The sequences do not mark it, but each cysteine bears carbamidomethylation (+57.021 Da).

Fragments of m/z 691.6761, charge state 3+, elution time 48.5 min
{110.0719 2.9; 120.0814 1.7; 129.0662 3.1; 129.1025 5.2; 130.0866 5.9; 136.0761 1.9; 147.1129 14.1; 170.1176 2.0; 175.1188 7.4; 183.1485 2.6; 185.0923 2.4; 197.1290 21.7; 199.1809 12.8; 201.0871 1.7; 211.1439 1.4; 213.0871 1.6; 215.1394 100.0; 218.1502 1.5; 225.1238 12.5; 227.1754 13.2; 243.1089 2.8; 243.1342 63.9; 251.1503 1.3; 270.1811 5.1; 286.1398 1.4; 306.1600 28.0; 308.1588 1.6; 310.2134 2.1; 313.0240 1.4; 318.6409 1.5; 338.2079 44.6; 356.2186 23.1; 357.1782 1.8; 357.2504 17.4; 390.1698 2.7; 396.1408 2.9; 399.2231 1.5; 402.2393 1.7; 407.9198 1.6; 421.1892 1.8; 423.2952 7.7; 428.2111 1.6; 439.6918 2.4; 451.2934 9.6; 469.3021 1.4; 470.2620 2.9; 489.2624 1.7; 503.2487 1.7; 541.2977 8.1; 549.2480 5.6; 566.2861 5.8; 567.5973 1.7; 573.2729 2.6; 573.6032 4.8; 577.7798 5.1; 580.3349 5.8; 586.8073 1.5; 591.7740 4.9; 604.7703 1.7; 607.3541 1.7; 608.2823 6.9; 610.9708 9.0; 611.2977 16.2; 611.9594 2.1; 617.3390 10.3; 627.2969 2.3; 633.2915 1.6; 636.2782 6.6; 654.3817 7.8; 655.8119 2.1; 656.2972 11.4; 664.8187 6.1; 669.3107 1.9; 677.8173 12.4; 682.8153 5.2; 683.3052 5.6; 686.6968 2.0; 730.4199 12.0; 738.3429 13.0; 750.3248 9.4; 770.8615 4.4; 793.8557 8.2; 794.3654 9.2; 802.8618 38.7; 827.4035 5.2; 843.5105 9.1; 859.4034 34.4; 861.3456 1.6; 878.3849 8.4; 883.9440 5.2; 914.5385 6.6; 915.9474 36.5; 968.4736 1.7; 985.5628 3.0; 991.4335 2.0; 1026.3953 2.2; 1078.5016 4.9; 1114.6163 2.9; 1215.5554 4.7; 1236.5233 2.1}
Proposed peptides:
1) EILLEM[Oxidation]IHSIQNSQDMR (confidence 0.99)
Calculated mass: 2072.0031 Da | Cleavages seen: 14 of 16 | From protein: BAG family molecular chaperone regulator 2 (BAG2, O95816) | Measured neutral mass: 2072.006 Da | Order not shown by the fragments: E1-I2, S9-I10
Assignments:
- y1, 175.1188
- y2, 306.1600
- y3, 421.1892
- y4, 549.2480
- y5, 636.2782
- y5++, 318.6409
- y6, 750.3248
- y7, 878.3849
- y7++, 439.6918
- y9, 1078.5016
- y10, 1215.5554
- y10++, 608.2823
- y11++, 664.8187
- y12++, 738.3429
- y13++, 802.8618
- y14++, 859.4034
- y14+++, 573.2729
- y15++, 915.9474
- y15+++, 610.9708
- b2, 243.1342
- b3, 356.2186
- b4, 469.3021
- y7-NH3, 861.3456
- y11-H2O++, 655.8119
- y13-CH4SO++, 770.8615
- y13-H2O++, 793.8557
- y14-CH4SO++, 827.4035
- y15-CH4SO++, 883.9440
- b2-H2O, 225.1238
- b3-H2O, 338.2079
- b4-H2O, 451.2934
- b5-H2O, 580.3349
- b8-H2O++, 489.2624
- a2, 215.1394
- internal IL-CO, 199.1809
- internal IL, 227.1754
- internal QN, 243.1089
- internal IH, 251.1503
- internal LEM[Oxidation], 390.1698
- imm(H), 110.0719
- y14+++ iso1, 573.6032

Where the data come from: The sample analysed here came from Homo sapiens. Enzymatic digestion was performed using trypsin. Fragmentation | HCD.